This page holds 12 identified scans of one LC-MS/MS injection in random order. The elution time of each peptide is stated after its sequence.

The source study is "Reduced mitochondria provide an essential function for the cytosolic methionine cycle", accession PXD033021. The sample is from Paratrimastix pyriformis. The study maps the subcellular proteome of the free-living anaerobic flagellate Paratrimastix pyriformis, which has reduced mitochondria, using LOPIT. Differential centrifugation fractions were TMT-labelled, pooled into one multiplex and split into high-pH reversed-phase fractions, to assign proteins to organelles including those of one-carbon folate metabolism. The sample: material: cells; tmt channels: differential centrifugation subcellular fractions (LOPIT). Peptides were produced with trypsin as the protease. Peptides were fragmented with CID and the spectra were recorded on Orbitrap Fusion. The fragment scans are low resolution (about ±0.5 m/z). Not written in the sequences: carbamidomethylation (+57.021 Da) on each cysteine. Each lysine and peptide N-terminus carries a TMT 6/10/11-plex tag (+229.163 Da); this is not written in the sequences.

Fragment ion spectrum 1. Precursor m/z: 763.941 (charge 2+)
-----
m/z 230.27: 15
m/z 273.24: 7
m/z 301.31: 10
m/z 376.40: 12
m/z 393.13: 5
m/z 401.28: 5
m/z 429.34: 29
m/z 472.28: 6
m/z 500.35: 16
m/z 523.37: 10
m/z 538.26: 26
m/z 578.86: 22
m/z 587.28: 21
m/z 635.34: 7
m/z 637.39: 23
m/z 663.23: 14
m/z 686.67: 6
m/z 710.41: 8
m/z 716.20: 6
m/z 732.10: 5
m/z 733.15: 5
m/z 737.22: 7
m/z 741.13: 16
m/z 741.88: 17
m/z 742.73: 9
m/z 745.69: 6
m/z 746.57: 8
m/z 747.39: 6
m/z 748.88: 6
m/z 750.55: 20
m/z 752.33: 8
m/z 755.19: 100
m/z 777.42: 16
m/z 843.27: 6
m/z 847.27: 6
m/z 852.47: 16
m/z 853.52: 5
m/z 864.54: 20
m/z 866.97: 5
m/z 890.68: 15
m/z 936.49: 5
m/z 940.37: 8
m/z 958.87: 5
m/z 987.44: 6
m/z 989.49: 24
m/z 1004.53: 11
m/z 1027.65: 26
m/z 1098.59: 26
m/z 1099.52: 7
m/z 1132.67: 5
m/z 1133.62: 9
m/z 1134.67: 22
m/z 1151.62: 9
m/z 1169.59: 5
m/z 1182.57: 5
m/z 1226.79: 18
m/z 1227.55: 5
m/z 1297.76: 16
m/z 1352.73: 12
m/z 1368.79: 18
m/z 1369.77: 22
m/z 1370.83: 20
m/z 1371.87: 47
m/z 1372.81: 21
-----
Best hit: AQAYNLNFK
Probability correct: 99%
Alternative assignments: none close
Fragment assignments:
- 376.40: y(1)
- 523.37: y(2)
- 637.39: y(3)
- 750.55: y(4)
- 864.54: y(5)
- 1027.65: y(6)
- 1098.59: y(7)
- 1226.79: y(8)
- 301.31: b(1)
- 429.34: b(2)
- 500.35: b(3)
- 777.42: b(5)
- 890.68: b(6)
- 1004.53: b(7)
- 1151.62: b(8)
- 987.44: b(7)-17
- 1133.62: b(8)-18
- 1134.67: b(8)-17
- 273.24: a(1)
- 401.28: a(2)
- 472.28: a(3)
- 635.34: a(4)
- 755.19: precursor-18(2+)
- 1099.52: y(7) isotope
RT (min): 92.0

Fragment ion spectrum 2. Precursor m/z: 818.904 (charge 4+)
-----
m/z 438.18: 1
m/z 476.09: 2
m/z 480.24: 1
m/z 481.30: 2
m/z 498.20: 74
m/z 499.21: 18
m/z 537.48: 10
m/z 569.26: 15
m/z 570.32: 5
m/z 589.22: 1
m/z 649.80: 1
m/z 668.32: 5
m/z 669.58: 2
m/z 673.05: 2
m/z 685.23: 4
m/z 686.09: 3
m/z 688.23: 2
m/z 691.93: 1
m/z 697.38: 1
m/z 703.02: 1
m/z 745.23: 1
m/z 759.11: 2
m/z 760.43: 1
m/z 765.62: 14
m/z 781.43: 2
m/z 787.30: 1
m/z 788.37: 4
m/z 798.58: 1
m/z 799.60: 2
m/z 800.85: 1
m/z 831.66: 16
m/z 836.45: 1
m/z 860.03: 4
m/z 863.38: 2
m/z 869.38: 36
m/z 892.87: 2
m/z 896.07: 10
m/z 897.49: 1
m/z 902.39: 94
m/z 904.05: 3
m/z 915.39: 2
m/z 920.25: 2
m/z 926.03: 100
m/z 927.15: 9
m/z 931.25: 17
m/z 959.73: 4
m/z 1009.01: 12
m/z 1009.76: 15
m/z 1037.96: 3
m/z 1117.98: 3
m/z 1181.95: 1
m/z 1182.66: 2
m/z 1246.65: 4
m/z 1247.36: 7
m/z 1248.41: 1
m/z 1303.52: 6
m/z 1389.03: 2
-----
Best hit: DCPNKPQACPYAGVGCEELVAPPER
Probability correct: 99%
Alternative assignments: none close
Fragment assignments:
- 498.20: y(4)
- 569.26: y(5)
- 668.32: y(6)
- 537.48: b(5)(2+)
- 685.23: b(8)(2+)
- 765.62: b(9)(2+)
- 931.25: b(12)(2+)
- 959.73: b(13)(2+)
- 1009.01: b(14)(2+)
- 1037.96: b(15)(2+)
- 1117.98: b(16)(2+)
- 1246.65: b(18)(2+)
- 1303.52: b(19)(2+)
- 863.38: y(16)-18(2+)
- 499.21: y(4) isotope
- 570.32: y(5) isotope
RT (min): 92.2

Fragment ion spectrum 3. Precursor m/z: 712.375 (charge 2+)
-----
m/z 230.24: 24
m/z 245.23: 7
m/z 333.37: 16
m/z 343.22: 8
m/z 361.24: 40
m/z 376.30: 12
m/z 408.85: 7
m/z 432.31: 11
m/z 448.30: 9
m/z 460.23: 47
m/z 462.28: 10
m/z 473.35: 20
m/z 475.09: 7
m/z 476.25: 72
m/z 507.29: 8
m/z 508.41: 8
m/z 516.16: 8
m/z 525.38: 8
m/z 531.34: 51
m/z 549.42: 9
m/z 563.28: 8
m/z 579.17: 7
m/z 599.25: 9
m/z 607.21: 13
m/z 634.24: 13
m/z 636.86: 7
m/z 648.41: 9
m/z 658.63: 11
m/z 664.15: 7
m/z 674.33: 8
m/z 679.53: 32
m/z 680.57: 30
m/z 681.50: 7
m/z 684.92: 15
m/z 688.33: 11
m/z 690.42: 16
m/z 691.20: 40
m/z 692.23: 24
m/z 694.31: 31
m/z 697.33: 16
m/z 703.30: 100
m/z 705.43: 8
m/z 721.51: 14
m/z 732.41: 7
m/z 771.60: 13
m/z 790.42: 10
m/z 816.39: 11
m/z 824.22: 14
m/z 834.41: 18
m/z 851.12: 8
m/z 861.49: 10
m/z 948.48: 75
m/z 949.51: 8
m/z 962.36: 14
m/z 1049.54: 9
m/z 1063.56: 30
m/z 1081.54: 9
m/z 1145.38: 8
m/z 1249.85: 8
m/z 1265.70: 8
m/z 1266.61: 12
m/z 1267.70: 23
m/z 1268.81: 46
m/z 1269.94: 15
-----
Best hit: MDSASLQSLSR
Probability correct: 99%
Alternative assignments: none close
Fragment assignments:
- 462.28: y(4)
- 790.42: y(7)
- 861.49: y(8)
- 948.48: y(9)
- 1063.56: y(10)
- 361.24: b(1)
- 476.25: b(2)
- 563.28: b(3)
- 634.24: b(4)
- 834.41: b(6)
- 962.36: b(7)
- 1049.54: b(8)
- 245.23: y(2)-17
- 816.39: b(6)-18
- 448.30: a(2)
- 949.51: y(9) isotope
RT (min): 84.0

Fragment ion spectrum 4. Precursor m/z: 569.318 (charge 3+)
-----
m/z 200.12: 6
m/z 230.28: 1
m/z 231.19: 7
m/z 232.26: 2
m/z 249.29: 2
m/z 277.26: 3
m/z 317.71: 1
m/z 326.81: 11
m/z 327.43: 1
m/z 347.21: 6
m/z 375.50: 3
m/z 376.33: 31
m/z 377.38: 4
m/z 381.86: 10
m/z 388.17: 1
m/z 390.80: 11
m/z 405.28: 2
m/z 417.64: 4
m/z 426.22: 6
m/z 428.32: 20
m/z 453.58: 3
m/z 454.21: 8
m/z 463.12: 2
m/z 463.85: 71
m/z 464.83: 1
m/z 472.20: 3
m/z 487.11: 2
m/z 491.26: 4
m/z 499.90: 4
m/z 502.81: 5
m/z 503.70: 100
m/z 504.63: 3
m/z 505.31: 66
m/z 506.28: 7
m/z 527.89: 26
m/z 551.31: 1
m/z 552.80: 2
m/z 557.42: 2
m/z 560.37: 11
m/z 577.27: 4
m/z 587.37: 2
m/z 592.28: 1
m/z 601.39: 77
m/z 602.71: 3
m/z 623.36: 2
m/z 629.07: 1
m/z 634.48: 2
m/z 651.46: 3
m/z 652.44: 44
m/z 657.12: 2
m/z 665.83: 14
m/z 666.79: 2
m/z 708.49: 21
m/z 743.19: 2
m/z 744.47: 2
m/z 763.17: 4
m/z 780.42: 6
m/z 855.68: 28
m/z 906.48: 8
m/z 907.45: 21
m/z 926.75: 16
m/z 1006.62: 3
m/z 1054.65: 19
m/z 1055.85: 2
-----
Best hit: LYAMFAQFEK
Probability correct: 99%
Alternative assignments: none close
Fragment assignments:
- 376.33: y(1)
- 505.31: y(2)
- 652.44: y(3)
- 326.81: y(3)(2+)
- 780.42: y(4)
- 390.80: y(4)(2+)
- 426.22: y(5)(2+)
- 499.90: y(6)(2+)
- 577.27: b(3)
- 708.49: b(4)
- 855.68: b(5)
- 428.32: b(5)(2+)
- 926.75: b(6)
- 463.85: b(6)(2+)
- 1054.65: b(7)
- 527.89: b(7)(2+)
- 665.83: b(9)(2+)
- 634.48: y(3)-18
- 560.37: b(3)-17
- 377.38: y(1) isotope
- 1055.85: b(7) isotope
RT (min): 142.9

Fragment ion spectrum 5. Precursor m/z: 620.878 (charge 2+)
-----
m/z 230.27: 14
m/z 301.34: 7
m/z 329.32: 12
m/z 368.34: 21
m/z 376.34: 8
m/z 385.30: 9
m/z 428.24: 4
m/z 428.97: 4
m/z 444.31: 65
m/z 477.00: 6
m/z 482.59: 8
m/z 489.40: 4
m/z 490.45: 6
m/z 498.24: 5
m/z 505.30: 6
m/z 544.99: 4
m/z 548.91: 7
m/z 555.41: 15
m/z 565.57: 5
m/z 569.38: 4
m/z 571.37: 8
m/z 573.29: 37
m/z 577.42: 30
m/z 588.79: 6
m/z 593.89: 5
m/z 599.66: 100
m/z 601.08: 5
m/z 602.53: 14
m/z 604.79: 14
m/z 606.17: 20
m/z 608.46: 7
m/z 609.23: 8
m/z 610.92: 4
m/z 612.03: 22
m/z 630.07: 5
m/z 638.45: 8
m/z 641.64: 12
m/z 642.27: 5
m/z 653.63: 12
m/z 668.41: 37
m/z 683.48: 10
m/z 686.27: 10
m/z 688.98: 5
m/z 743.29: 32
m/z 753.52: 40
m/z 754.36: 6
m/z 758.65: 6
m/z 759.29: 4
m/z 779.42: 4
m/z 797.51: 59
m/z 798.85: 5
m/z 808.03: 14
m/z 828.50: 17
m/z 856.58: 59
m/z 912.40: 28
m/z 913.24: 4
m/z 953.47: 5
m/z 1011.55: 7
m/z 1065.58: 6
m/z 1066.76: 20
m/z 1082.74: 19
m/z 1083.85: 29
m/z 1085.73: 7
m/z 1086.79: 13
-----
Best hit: VDELGLPLR
Probability correct: 99%
Alternative assignments: none close
Fragment assignments:
- 385.30: y(3)
- 498.24: y(4)
- 668.41: y(6)
- 797.51: y(7)
- 912.40: y(8)
- 329.32: b(1)
- 444.31: b(2)
- 573.29: b(3)
- 686.27: b(4)
- 743.29: b(5)
- 856.58: b(6)
- 953.47: b(7)
- 1066.76: b(8)
- 368.34: y(3)-17
- 779.42: y(7)-18
- 301.34: a(1)
- 828.50: a(6)
- 555.41: y(5) or b(3)-18
- 612.03: precursor-18(2+)
- 913.24: y(8) isotope
RT (min): 112.8

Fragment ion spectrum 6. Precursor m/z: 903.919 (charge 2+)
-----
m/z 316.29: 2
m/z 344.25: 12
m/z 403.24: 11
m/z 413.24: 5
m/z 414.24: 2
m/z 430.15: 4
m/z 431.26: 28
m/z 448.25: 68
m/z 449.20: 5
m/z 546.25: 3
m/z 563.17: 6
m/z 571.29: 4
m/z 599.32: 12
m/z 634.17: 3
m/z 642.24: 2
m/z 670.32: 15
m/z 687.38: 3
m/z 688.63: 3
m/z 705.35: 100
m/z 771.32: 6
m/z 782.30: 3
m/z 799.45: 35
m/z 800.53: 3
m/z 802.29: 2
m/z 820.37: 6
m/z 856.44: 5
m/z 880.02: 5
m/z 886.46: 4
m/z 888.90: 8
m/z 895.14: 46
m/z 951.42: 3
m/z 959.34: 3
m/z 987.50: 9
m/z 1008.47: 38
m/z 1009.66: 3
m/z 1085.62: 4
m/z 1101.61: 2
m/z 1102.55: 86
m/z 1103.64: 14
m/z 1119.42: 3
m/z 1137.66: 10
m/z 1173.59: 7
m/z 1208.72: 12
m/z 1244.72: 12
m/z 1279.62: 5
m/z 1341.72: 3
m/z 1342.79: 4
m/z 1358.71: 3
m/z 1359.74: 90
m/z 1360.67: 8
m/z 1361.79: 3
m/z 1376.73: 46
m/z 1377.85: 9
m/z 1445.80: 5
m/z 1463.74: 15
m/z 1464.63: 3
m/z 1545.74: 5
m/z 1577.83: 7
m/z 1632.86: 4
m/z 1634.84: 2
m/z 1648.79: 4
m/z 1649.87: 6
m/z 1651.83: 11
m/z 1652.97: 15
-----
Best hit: NSPAAEGMDAADWSR
Probability correct: 99%
Alternative assignments: none close
Fragment assignments:
- 448.25: y(3)
- 563.17: y(4)
- 705.35: y(6)
- 820.37: y(7)
- 951.42: y(8)
- 1008.47: y(9)
- 1137.66: y(10)
- 1208.72: y(11)
- 1279.62: y(12)
- 1376.73: y(13)
- 1463.74: y(14)
- 344.25: b(1)
- 431.26: b(2)
- 599.32: b(4)
- 670.32: b(5)
- 799.45: b(6)
- 856.44: b(7)
- 987.50: b(8)
- 1102.55: b(9)
- 1173.59: b(10)
- 1244.72: b(11)
- 1359.74: b(12)
- 1545.74: b(13)
- 1632.86: b(14)
- 546.25: y(4)-17
- 687.38: y(6)-18
- 1119.42: y(10)-18
- 1358.71: y(13)-18
- 1445.80: y(14)-18
- 413.24: b(2)-18
- 782.30: b(6)-17
- 1085.62: b(9)-17
- 1341.72: b(12)-18
- 316.29: a(1)
- 403.24: a(2)
- 571.29: a(4)
- 895.14: precursor-18(2+)
- 449.20: y(3) isotope
- 800.53: b(6) isotope
- 1009.66: y(9) isotope
- 1103.64: b(9) isotope
- 1360.67: b(12) isotope
- 1377.85: y(13) isotope
- 1464.63: y(14) isotope
RT (min): 83.5

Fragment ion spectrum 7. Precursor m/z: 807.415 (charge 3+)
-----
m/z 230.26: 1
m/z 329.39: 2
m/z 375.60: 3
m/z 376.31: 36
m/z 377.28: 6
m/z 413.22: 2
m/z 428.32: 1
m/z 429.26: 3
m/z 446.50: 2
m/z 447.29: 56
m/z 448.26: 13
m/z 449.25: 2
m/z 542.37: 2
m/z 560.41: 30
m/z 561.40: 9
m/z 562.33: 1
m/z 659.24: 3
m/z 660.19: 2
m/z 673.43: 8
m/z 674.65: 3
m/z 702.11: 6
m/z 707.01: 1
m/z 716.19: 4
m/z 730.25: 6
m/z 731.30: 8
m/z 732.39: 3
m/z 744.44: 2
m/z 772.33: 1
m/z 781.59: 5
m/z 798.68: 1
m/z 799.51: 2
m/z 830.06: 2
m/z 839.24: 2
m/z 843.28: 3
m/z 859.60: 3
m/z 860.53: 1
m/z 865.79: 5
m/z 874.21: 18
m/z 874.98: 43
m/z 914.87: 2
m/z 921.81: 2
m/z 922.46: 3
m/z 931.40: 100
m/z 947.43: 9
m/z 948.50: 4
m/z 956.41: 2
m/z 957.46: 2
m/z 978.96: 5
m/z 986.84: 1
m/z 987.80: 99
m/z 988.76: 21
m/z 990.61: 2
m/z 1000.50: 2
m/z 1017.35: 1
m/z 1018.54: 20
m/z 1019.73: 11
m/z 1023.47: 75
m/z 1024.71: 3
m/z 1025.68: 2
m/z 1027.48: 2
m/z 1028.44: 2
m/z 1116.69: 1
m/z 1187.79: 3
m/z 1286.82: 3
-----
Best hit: VDESASEAPADEMDALIAK
Probability correct: 99%
Alternative assignments: none close
Fragment assignments:
- 376.31: y(1)
- 447.29: y(2)
- 560.41: y(3)
- 673.43: y(4)
- 744.44: y(5)
- 859.60: y(6)
- 990.61: y(7)
- 702.11: y(11)(2+)
- 731.30: b(5)
- 947.43: b(7)
- 1018.54: b(8)
- 874.21: b(15)(2+)
- 931.40: b(16)(2+)
- 987.80: b(17)(2+)
- 1023.47: b(18)(2+)
- 429.26: y(2)-18
- 542.37: y(3)-18
- 377.28: y(1) isotope
- 448.26: y(2) isotope
- 561.40: y(3) isotope
- 732.39: b(5) isotope
- 860.53: y(6) isotope
- 948.50: b(7) isotope
- 1019.73: b(8) isotope
RT (min): 126.7

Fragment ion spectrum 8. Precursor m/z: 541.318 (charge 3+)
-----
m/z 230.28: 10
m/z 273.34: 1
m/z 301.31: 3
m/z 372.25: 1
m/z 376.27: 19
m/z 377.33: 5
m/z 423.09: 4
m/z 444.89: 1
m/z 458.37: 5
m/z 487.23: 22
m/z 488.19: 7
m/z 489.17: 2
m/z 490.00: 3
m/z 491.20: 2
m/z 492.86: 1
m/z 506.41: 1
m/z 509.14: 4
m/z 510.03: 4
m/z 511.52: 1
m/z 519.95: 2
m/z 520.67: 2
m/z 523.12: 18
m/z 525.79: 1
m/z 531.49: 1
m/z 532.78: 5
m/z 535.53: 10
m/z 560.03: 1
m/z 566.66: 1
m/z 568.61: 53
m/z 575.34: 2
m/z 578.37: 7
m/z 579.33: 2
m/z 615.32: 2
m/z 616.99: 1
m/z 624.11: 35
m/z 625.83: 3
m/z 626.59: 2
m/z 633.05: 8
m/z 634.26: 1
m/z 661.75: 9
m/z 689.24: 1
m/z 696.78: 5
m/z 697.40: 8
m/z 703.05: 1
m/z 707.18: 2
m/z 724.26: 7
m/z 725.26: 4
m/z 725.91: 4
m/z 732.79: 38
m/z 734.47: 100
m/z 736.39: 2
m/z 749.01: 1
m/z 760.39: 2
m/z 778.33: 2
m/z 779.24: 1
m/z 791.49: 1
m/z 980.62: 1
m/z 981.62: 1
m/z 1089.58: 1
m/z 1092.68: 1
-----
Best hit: AADKAESDK
Probability correct: 99%
Alternative assignments: none close
Fragment assignments:
- 376.27: y(1)
- 578.37: y(3)
- 568.61: y(6)(2+)
- 625.83: y(7)(2+)
- 661.75: y(8)(2+)
- 301.31: b(1)
- 487.23: b(3)
- 423.09: b(4)(2+)
- 458.37: b(5)(2+)
- 523.12: b(6)(2+)
- 624.11: b(8)(2+)
- 535.53: precursor-18(3+)
- 377.33: y(1) isotope
- 488.19: b(3) isotope
- 579.33: y(3) isotope
RT (min): 44.5

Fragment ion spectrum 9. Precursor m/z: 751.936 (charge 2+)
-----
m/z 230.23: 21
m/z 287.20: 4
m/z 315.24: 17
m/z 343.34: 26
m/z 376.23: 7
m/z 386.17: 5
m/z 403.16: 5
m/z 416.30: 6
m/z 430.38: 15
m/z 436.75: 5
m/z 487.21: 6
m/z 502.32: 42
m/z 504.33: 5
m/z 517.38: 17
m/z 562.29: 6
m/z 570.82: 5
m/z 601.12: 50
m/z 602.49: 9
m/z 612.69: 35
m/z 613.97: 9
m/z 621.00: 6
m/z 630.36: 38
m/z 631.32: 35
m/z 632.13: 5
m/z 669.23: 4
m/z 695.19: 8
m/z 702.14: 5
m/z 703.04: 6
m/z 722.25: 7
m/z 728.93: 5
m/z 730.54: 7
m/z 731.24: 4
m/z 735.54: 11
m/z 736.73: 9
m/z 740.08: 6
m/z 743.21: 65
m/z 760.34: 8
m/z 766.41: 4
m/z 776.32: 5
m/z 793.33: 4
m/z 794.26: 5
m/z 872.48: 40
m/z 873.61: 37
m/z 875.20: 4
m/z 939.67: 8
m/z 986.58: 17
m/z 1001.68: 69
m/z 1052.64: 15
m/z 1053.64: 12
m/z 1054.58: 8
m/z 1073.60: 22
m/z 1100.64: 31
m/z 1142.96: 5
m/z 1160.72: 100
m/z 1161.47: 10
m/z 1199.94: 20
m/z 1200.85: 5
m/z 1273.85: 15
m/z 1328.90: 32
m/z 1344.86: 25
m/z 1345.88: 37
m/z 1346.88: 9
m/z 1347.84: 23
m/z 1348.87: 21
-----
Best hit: ISSIIEEVVER
Probability correct: 99%
Alternative assignments: none close
Fragment assignments:
- 403.16: y(3)
- 502.32: y(4)
- 760.34: y(6)
- 986.58: y(8)
- 1073.60: y(9)
- 1160.72: y(10)
- 343.34: b(1)
- 430.38: b(2)
- 517.38: b(3)
- 630.36: b(4)
- 872.48: b(6)
- 1001.68: b(7)
- 1100.64: b(8)
- 1199.94: b(9)
- 1328.90: b(10)
- 287.20: y(2)-17
- 386.17: y(3)-17
- 315.24: a(1)
- 602.49: a(4)
- 743.21: precursor-18(2+)
- 1200.85: b(9) isotope
RT (min): 139.2

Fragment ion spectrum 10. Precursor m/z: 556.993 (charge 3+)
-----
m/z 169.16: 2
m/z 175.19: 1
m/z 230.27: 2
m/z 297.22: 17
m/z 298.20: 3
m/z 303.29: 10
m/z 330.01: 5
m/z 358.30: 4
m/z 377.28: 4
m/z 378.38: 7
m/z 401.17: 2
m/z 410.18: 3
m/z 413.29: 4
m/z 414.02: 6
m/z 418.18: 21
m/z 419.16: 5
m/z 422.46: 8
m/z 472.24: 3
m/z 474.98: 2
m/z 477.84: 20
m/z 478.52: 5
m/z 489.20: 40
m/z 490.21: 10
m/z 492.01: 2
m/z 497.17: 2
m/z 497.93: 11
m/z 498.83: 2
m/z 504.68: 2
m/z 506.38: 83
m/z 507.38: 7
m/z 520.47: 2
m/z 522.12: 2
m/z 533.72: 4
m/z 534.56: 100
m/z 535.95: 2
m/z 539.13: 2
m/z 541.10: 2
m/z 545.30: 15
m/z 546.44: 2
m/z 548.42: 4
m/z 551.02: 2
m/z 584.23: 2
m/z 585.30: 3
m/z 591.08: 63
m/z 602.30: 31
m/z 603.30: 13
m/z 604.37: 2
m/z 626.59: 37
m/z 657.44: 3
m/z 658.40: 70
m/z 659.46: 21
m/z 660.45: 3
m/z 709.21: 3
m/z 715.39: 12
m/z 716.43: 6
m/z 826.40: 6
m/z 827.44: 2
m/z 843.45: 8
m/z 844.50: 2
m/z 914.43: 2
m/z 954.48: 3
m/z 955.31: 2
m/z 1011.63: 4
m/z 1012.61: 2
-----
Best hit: FPAIPAQLLADQR
Probability correct: 99%
Alternative assignments: none close
Fragment assignments:
- 303.29: y(2)
- 418.18: y(3)
- 489.20: y(4)
- 602.30: y(5)
- 715.39: y(6)
- 358.30: y(6)(2+)
- 843.45: y(7)
- 422.46: y(7)(2+)
- 914.43: y(8)
- 1011.63: y(9)
- 506.38: y(9)(2+)
- 377.28: b(1)
- 545.30: b(3)
- 658.40: b(4)
- 954.48: b(7)
- 477.84: b(7)(2+)
- 534.56: b(8)(2+)
- 591.08: b(9)(2+)
- 626.59: b(10)(2+)
- 401.17: y(3)-17
- 472.24: y(4)-17
- 585.30: y(5)-17
- 419.16: y(3) isotope
- 490.21: y(4) isotope
- 546.44: b(3) isotope
- 603.30: y(5) isotope
- 659.46: b(4) isotope
- 716.43: y(6) isotope
- 844.50: y(7) isotope
- 955.31: b(7) isotope
- 1012.61: y(9) isotope
RT (min): 132.2

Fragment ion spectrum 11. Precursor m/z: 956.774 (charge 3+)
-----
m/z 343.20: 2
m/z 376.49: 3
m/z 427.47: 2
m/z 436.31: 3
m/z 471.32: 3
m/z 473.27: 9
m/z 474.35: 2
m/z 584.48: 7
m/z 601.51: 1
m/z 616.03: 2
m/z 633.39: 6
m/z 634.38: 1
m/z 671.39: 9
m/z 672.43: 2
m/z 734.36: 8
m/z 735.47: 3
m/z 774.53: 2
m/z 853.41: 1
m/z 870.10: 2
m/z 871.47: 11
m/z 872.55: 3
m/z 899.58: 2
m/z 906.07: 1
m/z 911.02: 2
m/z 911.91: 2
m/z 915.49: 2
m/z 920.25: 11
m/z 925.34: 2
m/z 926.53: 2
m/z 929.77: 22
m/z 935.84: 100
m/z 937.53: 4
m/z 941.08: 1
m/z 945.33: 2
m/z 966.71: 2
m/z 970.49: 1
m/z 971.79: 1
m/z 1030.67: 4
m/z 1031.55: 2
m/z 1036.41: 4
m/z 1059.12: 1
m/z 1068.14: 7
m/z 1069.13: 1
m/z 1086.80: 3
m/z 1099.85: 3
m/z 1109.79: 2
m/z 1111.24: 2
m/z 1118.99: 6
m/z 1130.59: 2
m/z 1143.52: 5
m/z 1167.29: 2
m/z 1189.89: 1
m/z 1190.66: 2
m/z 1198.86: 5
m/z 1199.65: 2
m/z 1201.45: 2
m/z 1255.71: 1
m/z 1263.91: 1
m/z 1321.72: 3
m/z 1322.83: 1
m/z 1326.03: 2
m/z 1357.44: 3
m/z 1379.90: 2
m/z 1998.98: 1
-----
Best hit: IQISPM(ox)DCMGCEACVHTCPK
Probability correct: 98%
Alternative assignments: none close
Fragment assignments:
- 376.49: y(1)
- 473.27: y(2)
- 633.39: y(3)
- 734.36: y(4)
- 871.47: y(5)
- 436.31: y(5)(2+)
- 1130.59: y(7)
- 1201.45: y(8)
- 774.53: y(11)(2+)
- 920.25: y(13)(2+)
- 1099.85: y(16)(2+)
- 471.32: b(2)
- 584.48: b(3)
- 671.39: b(4)
- 915.49: b(6)
- 1030.67: b(7)
- 1190.66: b(8)
- 1321.72: b(9)
- 1068.14: b(16)(2+)
- 1198.86: b(18)(2+)
- 911.02: y(13)-18(2+)
- 474.35: y(2) isotope
- 634.38: y(3) isotope
- 672.43: b(4) isotope
- 735.47: y(4) isotope
- 872.55: y(5) isotope
- 1031.55: b(7) isotope
- 1322.83: b(9) isotope
RT (min): 88.0

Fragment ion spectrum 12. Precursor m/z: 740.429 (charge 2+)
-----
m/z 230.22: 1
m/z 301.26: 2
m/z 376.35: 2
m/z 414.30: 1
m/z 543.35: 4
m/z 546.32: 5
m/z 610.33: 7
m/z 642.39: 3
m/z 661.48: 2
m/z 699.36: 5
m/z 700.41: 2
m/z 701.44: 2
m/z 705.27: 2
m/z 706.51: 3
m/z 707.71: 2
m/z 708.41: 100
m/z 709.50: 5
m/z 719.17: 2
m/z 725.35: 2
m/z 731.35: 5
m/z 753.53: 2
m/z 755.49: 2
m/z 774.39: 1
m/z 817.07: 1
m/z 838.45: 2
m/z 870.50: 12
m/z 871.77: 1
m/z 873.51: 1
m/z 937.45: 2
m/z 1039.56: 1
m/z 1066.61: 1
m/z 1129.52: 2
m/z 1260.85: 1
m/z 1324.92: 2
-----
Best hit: ALEVLDSM(ox)K
Probability correct: 99%
Alternative assignments: none close
Fragment assignments:
- 610.33: y(3)
- 725.35: y(4)
- 414.30: b(2)
- 543.35: b(3)
- 642.39: b(4)
- 755.49: b(5)
- 870.50: b(6)
- 708.41: y(4)-17
- 731.35: precursor-18(2+)
- 709.50: y(4)-17 isotope
RT (min): 96.8